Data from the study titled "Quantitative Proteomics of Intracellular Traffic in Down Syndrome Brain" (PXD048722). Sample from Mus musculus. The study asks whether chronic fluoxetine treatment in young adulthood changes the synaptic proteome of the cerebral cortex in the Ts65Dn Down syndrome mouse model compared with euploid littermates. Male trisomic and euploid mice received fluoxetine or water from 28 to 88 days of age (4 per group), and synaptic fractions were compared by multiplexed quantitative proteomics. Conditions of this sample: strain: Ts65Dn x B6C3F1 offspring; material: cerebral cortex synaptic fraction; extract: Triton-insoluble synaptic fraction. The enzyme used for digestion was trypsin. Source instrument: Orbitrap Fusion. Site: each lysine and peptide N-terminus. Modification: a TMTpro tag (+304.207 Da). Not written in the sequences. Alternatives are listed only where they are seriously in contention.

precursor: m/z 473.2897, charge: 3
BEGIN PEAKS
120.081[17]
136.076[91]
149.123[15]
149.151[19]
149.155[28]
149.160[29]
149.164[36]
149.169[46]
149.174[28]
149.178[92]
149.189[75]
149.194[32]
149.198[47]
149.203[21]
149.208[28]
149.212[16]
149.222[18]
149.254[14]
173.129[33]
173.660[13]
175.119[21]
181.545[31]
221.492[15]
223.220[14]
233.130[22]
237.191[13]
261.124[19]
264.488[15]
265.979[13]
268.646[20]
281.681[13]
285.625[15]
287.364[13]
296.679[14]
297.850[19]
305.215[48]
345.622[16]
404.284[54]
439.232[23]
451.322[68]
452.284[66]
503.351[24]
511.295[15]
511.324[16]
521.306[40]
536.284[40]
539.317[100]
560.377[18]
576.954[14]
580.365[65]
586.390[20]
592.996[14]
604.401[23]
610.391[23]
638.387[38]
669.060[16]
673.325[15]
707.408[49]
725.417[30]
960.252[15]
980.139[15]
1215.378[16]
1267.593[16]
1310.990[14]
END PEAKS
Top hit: FSVSIEK - 0.98
Matched intensity: 31%; Backbone bonds with an ion: 6 of 6; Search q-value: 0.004; Taxon: Mus musculus; Measured neutral mass: 1416.847 Da; Residues the ladder does not order: none
What each peak is: imm. F = 120.081, y2-18^2 = 281.681, intact tag = 305.215, y1 = 451.322, b1 = 452.284, a2 = 511.324, b2-18 = 521.306, b2 = 539.317, y2 = 580.365, a3 = 610.391, b3 = 638.387, b4-18 = 707.408, b4 = 725.417